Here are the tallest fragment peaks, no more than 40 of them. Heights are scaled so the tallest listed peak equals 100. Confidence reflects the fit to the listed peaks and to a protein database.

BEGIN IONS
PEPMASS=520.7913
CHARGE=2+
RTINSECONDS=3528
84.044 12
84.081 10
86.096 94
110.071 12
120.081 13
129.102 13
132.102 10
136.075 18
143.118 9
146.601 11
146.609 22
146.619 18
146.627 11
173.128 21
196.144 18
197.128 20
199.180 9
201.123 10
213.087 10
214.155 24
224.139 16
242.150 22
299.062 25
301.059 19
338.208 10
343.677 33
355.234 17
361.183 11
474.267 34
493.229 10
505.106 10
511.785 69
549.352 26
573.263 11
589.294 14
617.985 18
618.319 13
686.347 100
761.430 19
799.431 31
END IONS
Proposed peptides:
1) QLLPDGERL, probability 99%
Chemical formula: C45H77N13O15; Calculated monoisotopic mass: 1039.5662 Da; Bond coverage: 5 of 8; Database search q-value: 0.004; Organism: Homo sapiens; Precursor neutral mass: 1039.568 Da
Peak identities: {"imm E-H2O": 84.044, "imm L/I": 86.096, "y1": 132.102, "internal PD": 213.087, "a2": 214.155, "b2-H2O": 224.139, "b2": 242.150, "b3-NH3": 338.208, "y6++": 343.677, "b3": 355.234, "y4": 474.267, "precursor-H2O++": 511.785, "y5": 589.294, "y6": 686.347, "y7": 799.431}

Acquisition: The sample derives from Homo sapiens. The sample: run type: fraction series; strain: SK-N-MC expressing HLA-A*02:01; material: cells; health: Ewing sarcoma; treatment: interferon gamma; dose: 100 IU/mL; time: 24 h; extract: HLA class I peptides (bb7.2 immunoprecipitation); fraction: 9. The spectra come from peptides that were not subjected to protease digestion. How were the spectra acquired? On Orbitrap Fusion, using HCD.